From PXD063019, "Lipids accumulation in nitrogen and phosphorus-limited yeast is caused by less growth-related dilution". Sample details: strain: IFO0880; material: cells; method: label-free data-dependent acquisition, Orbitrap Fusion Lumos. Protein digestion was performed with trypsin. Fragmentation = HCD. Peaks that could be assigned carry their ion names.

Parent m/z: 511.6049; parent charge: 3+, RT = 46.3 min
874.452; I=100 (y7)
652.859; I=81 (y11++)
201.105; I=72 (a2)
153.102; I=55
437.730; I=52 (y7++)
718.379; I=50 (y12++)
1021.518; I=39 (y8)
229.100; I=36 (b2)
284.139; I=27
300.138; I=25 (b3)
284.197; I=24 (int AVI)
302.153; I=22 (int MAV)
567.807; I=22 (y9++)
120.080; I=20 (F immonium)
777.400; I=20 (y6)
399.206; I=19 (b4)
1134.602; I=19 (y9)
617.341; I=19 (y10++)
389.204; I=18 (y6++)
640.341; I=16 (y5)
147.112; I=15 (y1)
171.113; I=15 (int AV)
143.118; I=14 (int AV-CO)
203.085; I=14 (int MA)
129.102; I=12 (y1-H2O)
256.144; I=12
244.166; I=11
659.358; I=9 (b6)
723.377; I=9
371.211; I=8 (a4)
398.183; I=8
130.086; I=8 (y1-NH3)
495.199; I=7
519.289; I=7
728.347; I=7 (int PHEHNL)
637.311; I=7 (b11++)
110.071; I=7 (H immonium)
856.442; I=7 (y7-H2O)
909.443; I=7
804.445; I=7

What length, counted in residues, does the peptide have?
13 amino acid residues.

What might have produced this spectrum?
PMAVIFPHEHNLK (confidence 0.99)